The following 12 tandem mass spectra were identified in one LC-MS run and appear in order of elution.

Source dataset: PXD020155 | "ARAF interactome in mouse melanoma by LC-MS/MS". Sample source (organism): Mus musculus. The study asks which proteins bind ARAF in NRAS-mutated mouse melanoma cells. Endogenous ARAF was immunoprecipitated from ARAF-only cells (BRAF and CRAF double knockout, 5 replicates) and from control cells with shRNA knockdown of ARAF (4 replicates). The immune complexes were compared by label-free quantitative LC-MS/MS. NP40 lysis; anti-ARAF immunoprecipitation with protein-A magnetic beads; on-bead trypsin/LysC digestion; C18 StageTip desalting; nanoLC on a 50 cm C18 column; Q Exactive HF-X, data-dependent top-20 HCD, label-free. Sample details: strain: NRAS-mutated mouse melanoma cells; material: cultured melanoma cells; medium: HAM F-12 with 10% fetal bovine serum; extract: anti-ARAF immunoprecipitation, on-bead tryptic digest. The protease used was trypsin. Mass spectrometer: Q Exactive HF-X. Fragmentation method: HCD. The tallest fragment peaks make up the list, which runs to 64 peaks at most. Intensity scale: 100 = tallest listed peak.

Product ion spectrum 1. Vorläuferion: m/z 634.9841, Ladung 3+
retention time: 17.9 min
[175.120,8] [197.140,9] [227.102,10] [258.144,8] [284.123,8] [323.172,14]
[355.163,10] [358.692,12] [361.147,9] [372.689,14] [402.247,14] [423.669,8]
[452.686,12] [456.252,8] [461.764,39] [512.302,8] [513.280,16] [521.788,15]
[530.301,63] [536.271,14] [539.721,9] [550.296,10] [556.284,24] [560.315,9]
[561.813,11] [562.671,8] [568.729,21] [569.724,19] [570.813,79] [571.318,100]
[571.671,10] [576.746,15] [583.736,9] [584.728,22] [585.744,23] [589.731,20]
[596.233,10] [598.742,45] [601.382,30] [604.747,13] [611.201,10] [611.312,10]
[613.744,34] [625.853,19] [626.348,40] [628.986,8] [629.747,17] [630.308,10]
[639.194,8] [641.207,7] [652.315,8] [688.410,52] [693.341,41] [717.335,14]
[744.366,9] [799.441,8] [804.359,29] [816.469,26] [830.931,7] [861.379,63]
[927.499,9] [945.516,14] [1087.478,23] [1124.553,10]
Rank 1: RQNGSSSSGPEQSAGGIRK, 90%
Calculated mass: 1901.9304 Da; Explained intensity: 28%; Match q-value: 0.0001
Ions assigned:
m/z 601.382: y6
m/z 688.410: y7
m/z 816.469: y8
m/z 945.516: y9
m/z 521.788: y10++
m/z 550.296: y11++
m/z 630.308: b6
m/z 717.335: b7
m/z 804.359: b8
m/z 861.379: b9
m/z 1087.478: b11
m/z 799.441: y8-NH3
m/z 927.499: y9-H2O
m/z 513.280: y10-NH3++
m/z 744.366: y16-NH3++
m/z 628.986: p-H2O+++
m/z 284.123: internal GPE
m/z 355.163: internal PEQ

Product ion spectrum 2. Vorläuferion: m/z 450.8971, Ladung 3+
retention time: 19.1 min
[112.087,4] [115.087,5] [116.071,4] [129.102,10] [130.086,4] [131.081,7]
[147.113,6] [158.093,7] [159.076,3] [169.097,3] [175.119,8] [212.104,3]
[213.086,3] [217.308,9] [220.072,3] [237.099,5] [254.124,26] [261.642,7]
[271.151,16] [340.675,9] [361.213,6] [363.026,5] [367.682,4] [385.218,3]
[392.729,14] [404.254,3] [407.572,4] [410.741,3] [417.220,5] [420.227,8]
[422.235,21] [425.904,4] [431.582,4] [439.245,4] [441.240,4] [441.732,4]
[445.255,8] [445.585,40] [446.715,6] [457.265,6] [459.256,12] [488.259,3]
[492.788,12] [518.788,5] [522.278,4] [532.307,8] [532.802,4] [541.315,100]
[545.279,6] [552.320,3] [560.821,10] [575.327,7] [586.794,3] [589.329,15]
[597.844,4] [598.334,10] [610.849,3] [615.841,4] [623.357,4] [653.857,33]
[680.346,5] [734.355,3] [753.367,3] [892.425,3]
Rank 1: SAHRLDPDPSQK, 90%
Calculated mass: 1349.6688 Da; Explained intensity: 13%; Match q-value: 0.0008
Ions assigned:
m/z 147.113: y1
m/z 459.256: y4
m/z 159.076: b2
m/z 680.346: b6
m/z 340.675: b6++
m/z 892.425: b8
m/z 446.715: b8++
m/z 129.102: y1-H2O
m/z 130.086: y1-NH3
m/z 441.240: y4-H2O
m/z 131.081: a2
m/z 112.087: Imm-R-NH3

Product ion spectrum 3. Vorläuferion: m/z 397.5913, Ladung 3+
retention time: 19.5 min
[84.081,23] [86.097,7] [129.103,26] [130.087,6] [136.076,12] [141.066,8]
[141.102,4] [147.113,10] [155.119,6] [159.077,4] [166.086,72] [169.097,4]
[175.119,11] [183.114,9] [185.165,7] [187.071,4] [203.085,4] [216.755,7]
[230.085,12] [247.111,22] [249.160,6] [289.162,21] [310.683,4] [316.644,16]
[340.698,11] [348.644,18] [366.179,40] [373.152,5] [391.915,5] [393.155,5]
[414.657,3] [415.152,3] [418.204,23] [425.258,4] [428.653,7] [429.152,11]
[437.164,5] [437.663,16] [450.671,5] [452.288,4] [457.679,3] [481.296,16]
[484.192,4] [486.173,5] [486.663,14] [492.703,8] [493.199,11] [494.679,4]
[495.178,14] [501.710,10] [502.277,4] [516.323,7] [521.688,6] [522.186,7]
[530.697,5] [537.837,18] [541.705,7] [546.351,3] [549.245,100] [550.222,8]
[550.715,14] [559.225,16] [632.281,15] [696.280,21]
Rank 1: VLIRQRHIR, 90%
Calculated mass: 1189.7520 Da; Explained intensity: 9%; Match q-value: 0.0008
Ions assigned:
m/z 175.119: y1
m/z 425.258: y3
m/z 546.351: y8++
m/z 452.288: b7++
m/z 481.296: y7-NH3++
m/z 537.837: y8-NH3++
m/z 185.165: a2
m/z 391.915: p-NH3+++
m/z 86.097: Imm-L/I
Looks chimeric with: VM(+15.99)MEGGR (2+), giving b2 247.111, y3 289.162, y4 418.204, y5 549.245, y6 696.280

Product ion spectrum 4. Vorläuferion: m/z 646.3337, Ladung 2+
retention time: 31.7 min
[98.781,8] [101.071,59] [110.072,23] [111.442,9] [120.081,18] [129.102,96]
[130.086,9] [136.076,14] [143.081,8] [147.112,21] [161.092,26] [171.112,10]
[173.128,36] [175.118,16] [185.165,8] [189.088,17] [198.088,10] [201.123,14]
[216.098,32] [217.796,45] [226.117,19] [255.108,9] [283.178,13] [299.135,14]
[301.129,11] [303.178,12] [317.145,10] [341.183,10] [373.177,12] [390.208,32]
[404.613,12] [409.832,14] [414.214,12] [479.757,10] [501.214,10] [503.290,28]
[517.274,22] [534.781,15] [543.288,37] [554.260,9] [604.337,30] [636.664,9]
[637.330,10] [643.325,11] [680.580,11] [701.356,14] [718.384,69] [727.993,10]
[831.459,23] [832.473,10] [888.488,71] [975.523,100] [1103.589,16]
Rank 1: TSQSGLNTLSQR, 99%
Calculated mass: 1290.6528 Da; Explained intensity: 60%; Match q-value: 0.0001
Ions assigned:
m/z 175.118: y1
m/z 303.178: y2
m/z 390.208: y3
m/z 503.290: y4
m/z 604.337: y5
m/z 718.384: y6
m/z 831.459: y7
m/z 888.488: y8
m/z 975.523: y9
m/z 1103.589: y10
m/z 189.088: b2
m/z 317.145: b3
m/z 373.177: y3-NH3
m/z 701.356: y6-NH3
m/z 479.757: y9-NH3++
m/z 543.288: y10-H2O++
m/z 299.135: b3-H2O
m/z 161.092: a2
m/z 637.330: p-H2O++
m/z 171.112: internal GL
m/z 173.128: internal LS-CO
m/z 198.088: internal SQ-H2O
m/z 201.123: internal LS
m/z 216.098: internal SQ
m/z 101.071: Imm-Q

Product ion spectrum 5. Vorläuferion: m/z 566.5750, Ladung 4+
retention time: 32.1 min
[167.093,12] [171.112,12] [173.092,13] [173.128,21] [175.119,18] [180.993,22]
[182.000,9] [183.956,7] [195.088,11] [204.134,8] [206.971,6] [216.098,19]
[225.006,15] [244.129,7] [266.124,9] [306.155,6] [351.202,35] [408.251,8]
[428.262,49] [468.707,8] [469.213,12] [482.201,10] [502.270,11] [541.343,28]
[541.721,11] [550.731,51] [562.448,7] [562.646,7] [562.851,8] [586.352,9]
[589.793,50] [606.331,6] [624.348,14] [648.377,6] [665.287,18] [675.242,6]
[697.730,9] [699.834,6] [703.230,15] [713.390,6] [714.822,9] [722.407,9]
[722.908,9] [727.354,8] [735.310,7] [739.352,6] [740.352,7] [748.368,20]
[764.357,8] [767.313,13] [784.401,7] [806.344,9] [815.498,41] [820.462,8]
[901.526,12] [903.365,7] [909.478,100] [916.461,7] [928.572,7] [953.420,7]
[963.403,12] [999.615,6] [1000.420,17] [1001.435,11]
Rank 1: ATPRPTPVNSATAALPSKVKEK, 90%
Calculated mass: 2262.2696 Da; Explained intensity: 16%; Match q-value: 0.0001
Ions assigned:
m/z 815.498: y7
m/z 408.251: y7++
m/z 928.572: y8
m/z 999.615: y9
m/z 586.352: y11++
m/z 722.407: y14++
m/z 697.730: y20+++
m/z 173.092: b2
m/z 624.348: b6
m/z 820.462: b8
m/z 606.331: b6-H2O
m/z 502.270: b10-H2O++
m/z 722.908: y14++ iso1

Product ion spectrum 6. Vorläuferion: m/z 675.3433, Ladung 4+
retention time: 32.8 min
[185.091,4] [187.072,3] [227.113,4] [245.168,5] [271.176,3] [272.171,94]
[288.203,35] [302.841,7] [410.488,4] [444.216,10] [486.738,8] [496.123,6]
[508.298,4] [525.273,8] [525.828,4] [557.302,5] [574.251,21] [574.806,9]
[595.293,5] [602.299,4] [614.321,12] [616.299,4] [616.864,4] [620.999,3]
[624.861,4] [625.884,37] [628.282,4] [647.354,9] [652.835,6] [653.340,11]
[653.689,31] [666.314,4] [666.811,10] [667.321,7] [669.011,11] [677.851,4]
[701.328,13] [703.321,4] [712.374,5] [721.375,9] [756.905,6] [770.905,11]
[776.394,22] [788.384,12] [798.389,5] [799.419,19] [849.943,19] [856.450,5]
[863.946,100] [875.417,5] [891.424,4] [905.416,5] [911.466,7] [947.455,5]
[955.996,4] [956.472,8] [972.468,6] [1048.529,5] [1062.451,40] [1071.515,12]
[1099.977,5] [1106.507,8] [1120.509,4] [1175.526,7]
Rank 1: TLRQQTSSRPQASVGEPSSSGLGDPR, 90%
Calculated mass: 2697.3430 Da; Explained intensity: 42%; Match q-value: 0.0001
Ions assigned:
m/z 272.171: y2
m/z 444.216: y4
m/z 557.302: y5
m/z 614.321: y6
m/z 788.384: y8
m/z 875.417: y9
m/z 972.468: y10
m/z 486.738: y10++
m/z 677.851: b12++
m/z 721.375: b13++
m/z 770.905: b14++
m/z 799.419: b15++
m/z 863.946: b16++
m/z 1071.515: b21++
m/z 712.374: b13-H2O++
m/z 185.091: internal PS
m/z 187.072: internal GE

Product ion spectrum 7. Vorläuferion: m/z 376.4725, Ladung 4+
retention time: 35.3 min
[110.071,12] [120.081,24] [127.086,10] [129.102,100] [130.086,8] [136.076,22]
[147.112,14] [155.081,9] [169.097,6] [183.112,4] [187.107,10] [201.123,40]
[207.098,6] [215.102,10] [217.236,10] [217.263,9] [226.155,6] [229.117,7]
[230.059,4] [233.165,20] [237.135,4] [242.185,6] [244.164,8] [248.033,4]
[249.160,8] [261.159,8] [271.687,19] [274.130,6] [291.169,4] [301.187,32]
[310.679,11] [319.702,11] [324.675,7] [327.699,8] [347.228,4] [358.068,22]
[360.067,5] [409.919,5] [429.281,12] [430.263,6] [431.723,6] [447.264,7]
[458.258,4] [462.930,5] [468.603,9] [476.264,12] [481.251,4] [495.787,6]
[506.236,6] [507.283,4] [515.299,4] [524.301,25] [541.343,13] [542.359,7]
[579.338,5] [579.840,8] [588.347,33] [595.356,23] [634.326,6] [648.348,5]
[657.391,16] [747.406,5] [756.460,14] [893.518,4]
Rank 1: VDLKGPHVDLKGPK, 99%
Calculated mass: 1501.8617 Da; Explained intensity: 51%; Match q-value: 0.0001
Ions assigned:
m/z 147.112: y1
m/z 244.164: y2
m/z 301.187: y3
m/z 429.281: y4
m/z 542.359: y5
m/z 271.687: y5++
m/z 657.391: y6
m/z 756.460: y7
m/z 893.518: y8
m/z 447.264: y8++
m/z 495.787: y9++
m/z 524.301: y10++
m/z 588.347: y11++
m/z 430.263: y12+++
m/z 468.603: y13+++
m/z 215.102: b2
m/z 747.406: b7
m/z 481.251: b9++
m/z 129.102: y1-H2O
m/z 130.086: y1-NH3
m/z 226.155: y2-H2O
m/z 515.299: y10-H2O++
m/z 579.338: y11-H2O++
m/z 579.840: y11-NH3++
m/z 187.107: a2
m/z 110.071: Imm-H

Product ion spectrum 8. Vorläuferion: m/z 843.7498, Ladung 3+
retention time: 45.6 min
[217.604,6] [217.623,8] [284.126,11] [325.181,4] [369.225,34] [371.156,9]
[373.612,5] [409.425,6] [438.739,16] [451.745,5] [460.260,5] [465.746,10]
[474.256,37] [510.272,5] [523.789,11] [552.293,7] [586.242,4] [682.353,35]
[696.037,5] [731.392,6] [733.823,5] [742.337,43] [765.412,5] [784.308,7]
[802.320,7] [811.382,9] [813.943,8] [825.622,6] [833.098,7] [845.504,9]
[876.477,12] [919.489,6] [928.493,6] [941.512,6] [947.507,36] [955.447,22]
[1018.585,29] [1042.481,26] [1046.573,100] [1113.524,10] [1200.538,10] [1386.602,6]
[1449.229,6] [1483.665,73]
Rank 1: RPGGPSPLNAVPGESASGSEPSEPPR, 90%
Calculated mass: 2528.2255 Da; Explained intensity: 79%; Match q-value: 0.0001
Ions assigned:
m/z 369.225: y3
m/z 682.353: y6
m/z 955.447: y9
m/z 1042.481: y10
m/z 1113.524: y11
m/z 1200.538: y12
m/z 1386.602: y14
m/z 1483.665: y15
m/z 742.337: y15++
m/z 552.293: b6
m/z 876.477: b9
m/z 438.739: b9++
m/z 947.507: b10
m/z 474.256: b10++
m/z 1046.573: b11
m/z 523.789: b11++
m/z 733.823: y15-NH3++
m/z 465.746: b10-NH3++
m/z 1018.585: a11
m/z 284.126: internal PGE
m/z 371.156: internal PGES

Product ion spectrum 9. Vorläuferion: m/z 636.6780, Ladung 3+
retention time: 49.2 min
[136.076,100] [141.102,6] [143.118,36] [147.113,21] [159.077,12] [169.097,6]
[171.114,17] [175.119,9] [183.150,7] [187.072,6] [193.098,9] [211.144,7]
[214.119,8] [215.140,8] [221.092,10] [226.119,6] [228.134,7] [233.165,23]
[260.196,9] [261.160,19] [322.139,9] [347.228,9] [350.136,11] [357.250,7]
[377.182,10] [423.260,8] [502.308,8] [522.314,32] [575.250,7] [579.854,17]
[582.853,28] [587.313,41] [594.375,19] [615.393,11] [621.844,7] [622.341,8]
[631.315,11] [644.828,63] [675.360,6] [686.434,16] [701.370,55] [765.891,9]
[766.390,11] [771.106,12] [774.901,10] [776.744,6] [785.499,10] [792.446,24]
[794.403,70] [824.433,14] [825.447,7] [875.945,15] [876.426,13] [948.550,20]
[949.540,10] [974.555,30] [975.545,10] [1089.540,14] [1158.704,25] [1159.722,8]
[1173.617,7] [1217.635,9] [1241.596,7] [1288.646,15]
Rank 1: IFVAEMKDPQQVPIHR, 90%
Calculated mass: 1907.0087 Da; Explained intensity: 15%; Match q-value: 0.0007
Ions assigned:
m/z 175.119: y1
m/z 522.314: y4
m/z 974.555: y8
m/z 774.901: y13++
m/z 824.433: y14++
m/z 261.160: b2
m/z 765.891: y13-H2O++
m/z 766.390: y13-NH3++
m/z 233.165: a2

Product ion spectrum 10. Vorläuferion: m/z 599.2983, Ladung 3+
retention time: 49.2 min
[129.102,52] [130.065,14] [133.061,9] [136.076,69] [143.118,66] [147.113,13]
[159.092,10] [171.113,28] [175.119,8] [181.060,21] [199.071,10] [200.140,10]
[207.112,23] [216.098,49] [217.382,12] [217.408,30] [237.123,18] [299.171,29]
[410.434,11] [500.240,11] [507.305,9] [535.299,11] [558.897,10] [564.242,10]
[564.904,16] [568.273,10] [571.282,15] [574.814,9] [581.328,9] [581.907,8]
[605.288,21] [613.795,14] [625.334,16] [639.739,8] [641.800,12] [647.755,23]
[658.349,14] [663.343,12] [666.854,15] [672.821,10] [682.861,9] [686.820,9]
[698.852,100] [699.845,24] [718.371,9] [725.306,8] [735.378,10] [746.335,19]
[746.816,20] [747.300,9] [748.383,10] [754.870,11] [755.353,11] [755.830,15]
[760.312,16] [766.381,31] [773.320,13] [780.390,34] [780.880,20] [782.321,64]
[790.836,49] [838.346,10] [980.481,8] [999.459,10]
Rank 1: AVQVHQDTLRTM(+15.99)YFA, 99%
Calculated mass: 1794.8723 Da; Explained intensity: 31%; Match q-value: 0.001
Ions assigned:
m/z 237.123: y2
m/z 171.113: b2
m/z 299.171: b3
m/z 535.299: b5
m/z 574.814: b10++
m/z 625.334: b11++
m/z 698.852: b12++
m/z 780.390: b13++
m/z 143.118: a2
m/z 507.305: a5
m/z 136.076: Imm-Y

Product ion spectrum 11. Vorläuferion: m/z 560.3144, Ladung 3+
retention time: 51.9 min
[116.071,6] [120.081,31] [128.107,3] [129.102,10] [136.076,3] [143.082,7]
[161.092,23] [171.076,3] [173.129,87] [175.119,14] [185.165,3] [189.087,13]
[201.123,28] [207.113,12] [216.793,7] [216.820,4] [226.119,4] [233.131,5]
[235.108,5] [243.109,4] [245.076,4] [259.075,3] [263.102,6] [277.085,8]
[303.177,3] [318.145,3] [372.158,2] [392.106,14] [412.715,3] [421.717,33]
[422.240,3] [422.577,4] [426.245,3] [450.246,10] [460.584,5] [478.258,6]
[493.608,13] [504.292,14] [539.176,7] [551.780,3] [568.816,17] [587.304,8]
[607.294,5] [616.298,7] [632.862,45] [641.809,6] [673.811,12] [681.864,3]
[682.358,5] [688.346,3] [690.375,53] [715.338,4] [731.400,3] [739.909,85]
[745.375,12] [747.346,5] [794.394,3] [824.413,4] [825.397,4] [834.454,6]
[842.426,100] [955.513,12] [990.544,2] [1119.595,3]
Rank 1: SIVDKEGVPRFYIR, 99%
Calculated mass: 1677.9202 Da; Explained intensity: 49%; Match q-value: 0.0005
Ions assigned:
m/z 175.119: y1
m/z 426.245: y6++
m/z 504.292: y8++
m/z 568.816: y9++
m/z 632.862: y10++
m/z 690.375: y11++
m/z 460.584: y11+++
m/z 739.909: y12++
m/z 493.608: y12+++
m/z 201.123: b2
m/z 990.544: y8-NH3
m/z 1119.595: y9-NH3
m/z 681.864: y11-NH3++
m/z 731.400: y12-NH3++
m/z 173.129: a2
m/z 120.081: Imm-F
m/z 136.076: Imm-Y

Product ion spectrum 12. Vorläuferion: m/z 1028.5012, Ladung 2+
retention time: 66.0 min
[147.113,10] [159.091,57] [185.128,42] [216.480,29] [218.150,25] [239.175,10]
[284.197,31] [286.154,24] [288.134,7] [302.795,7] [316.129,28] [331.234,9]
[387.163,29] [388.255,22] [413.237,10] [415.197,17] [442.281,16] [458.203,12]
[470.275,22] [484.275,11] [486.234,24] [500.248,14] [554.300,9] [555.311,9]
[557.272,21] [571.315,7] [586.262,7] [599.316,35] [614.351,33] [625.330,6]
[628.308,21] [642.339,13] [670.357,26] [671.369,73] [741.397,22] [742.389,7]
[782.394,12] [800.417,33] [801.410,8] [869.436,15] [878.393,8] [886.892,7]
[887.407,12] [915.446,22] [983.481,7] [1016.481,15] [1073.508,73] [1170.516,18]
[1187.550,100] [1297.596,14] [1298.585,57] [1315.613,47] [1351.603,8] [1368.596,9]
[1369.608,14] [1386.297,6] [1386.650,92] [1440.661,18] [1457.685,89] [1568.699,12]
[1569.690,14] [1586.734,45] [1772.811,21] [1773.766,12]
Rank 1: LAVWEAAQNGTDEGPEGLAK, 99%
Calculated mass: 2054.9909 Da; Explained intensity: 85%; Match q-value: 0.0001
Ions assigned:
m/z 147.113: y1
m/z 218.150: y2
m/z 331.234: y3
m/z 388.255: y4
m/z 614.351: y6
m/z 671.369: y7
m/z 800.417: y8
m/z 915.446: y9
m/z 1016.481: y10
m/z 1073.508: y11
m/z 1187.550: y12
m/z 1315.613: y13
m/z 1386.650: y14
m/z 1457.685: y15
m/z 1586.734: y16
m/z 1772.811: y17
m/z 886.892: y17++
m/z 185.128: b2
m/z 284.197: b3
m/z 470.275: b4
m/z 599.316: b5
m/z 670.357: b6
m/z 741.397: b7
m/z 869.436: b8
m/z 983.481: b9
m/z 782.394: y8-H2O
m/z 1170.516: y12-NH3
m/z 1297.596: y13-H2O
m/z 1298.585: y13-NH3
m/z 1369.608: y14-NH3
m/z 1440.661: y15-NH3
m/z 1568.699: y16-H2O
m/z 1569.690: y16-NH3
m/z 878.393: y17-NH3++
m/z 1368.596: b13-NH3
m/z 442.281: a4
m/z 286.154: internal VW
m/z 288.134: internal WE-CO
m/z 316.129: internal WE
m/z 387.163: internal WEA
m/z 415.197: internal VWE
m/z 458.203: internal WEAA
m/z 486.234: internal AVWE
m/z 159.091: Imm-W